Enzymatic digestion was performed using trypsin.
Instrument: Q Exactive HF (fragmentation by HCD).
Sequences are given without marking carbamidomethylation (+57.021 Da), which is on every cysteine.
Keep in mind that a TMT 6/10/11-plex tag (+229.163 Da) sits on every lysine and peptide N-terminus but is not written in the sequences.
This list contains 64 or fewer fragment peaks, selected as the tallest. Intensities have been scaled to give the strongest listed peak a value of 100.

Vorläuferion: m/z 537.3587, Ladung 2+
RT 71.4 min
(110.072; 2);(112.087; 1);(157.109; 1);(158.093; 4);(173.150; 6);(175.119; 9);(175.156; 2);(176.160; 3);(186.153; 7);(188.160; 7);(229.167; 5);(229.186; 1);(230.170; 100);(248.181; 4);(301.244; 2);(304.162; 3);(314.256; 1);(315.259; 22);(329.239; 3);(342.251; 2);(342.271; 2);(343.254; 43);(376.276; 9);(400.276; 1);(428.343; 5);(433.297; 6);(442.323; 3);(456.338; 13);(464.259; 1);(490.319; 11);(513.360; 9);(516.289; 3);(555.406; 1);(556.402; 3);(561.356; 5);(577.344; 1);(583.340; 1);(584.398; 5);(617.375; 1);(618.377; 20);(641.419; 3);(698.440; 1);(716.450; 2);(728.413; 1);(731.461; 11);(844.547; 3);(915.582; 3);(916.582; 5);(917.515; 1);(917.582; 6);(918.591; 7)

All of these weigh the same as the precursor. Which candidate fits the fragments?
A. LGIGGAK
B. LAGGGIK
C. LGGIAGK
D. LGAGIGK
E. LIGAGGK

Option: E; peptide: LIGAGGK. Ion types: b and y; matched: 7 for A, 4 for B, 7 for C, 7 for D and 12 for E.

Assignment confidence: almost certain, 99%
Peak labels: 230.17 = cleaved tag, 315.26 = a1+, 343.25 = b1+, 376.28 = y1+, 428.34 = a2+, 433.30 = y2+, 456.34 = b2+, 490.32 = y3+, 513.36 = b3+, 556.40 = a4+, 561.36 = y4+, 584.40 = b4+, 618.38 = y5+, 641.42 = b5+, 698.44 = b6+, 731.46 = y6+